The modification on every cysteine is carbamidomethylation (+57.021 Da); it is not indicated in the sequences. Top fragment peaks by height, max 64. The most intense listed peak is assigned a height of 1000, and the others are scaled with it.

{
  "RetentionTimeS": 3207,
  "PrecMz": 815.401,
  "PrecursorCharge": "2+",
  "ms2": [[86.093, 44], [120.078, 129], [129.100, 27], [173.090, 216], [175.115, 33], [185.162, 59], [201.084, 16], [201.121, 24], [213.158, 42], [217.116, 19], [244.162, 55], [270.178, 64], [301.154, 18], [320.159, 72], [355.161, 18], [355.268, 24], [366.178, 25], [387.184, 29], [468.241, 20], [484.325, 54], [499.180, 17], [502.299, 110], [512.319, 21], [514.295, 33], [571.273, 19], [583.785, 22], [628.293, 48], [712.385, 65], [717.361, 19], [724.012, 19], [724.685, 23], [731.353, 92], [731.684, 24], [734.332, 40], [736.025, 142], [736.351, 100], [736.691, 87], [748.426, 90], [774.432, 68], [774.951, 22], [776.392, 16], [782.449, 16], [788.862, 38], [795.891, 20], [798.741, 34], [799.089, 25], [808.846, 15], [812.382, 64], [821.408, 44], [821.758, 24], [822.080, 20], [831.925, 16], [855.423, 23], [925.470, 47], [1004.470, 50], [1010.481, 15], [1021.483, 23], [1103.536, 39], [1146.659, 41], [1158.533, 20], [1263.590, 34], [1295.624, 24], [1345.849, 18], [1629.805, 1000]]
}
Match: NPSELEILGDGTQEK
Chance of being right: 0.60
Interpreted peaks: p (1629.805), y(7) (734.332), y(3)-17 (387.184)

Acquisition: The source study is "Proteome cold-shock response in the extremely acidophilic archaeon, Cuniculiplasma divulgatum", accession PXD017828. The sample originates from Cuniculiplasma divulgatum. Experimental condition: strain: S5 (JCM 30642T); material: cells; medium: modified DSMZ medium 88. Peptides were produced with trypsin as the protease.